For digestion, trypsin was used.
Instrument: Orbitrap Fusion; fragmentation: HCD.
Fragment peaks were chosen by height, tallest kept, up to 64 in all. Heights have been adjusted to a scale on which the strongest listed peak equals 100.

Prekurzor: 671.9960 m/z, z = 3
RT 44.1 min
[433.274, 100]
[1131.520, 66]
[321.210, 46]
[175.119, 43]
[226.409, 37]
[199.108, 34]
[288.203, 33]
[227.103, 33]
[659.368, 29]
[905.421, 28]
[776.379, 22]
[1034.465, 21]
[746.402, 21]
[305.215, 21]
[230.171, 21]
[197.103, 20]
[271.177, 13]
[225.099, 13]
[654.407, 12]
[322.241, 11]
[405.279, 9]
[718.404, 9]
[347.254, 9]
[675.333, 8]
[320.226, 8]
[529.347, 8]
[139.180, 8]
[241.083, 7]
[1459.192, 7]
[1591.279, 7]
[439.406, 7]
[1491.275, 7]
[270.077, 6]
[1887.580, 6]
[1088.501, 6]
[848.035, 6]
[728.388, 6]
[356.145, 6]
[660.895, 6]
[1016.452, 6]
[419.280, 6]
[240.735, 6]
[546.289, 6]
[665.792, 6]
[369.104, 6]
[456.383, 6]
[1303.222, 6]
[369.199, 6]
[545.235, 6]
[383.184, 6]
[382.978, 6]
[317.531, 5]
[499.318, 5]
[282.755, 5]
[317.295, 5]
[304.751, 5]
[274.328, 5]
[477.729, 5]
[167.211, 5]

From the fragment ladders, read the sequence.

Neutral mass 2012.966 Da (precursor m/z 671.9960, 3+).

y series | from C-terminus | start H2O + H+ (19.018):
y1 175.119: +156.101 = R
y2 288.203: +113.084 = L/I
y4 546.289: +258.086 = a mass that would fit E + E
y5 675.333: +129.044 = E
y6 776.379: +101.046 = T
y7 905.421: +129.042 = E
y8 1034.465: +129.044 = E
y9 1131.520: +97.055 = P
Remainder from the last y ion to MH+: 882.45 = an unresolved gap

b series, reading in from the N-terminus, initial value a proton (1.007):
b1 433.274: +432.267 = Q with the terminal +304.21
b3 659.368: +226.094 = a gap that could be E + P
b4 746.402: +87.034 = S

b 746.402 plus y 1131.520 differs from the neutral mass plus two protons by 137.06 = H

Partial sequence: (tmtpro)-Q<226.094>SHPEETE<258.086>LR. I and L are not distinguished.

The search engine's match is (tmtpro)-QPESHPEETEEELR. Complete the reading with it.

226.094 Da is PE, whose residues add up to 226.095.
258.086 Da is EE, whose residues add up to 258.085.
Total: 2012.961 Da calculated, 2012.966 Da from the precursor.

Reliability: very high, 99%
Fragment assignments: 433.274 -> b1, 1131.520 -> y9, 175.119 -> y1, 199.108 -> int PE-CO, 288.203 -> y2, 227.103 -> int PE, 659.368 -> b3, 905.421 -> y7, 776.379 -> y6, 1034.465 -> y8, 746.402 -> b4, 305.215 -> cleaved tag, 197.103 -> int SH-CO, 271.177 -> y2-NH3, 225.099 -> int SH, 405.279 -> a1, 718.404 -> a4, 675.333 -> y5, 728.388 -> b4-H2O, 356.145 -> int PEE, 1016.452 -> y8-H2O, 546.289 -> y4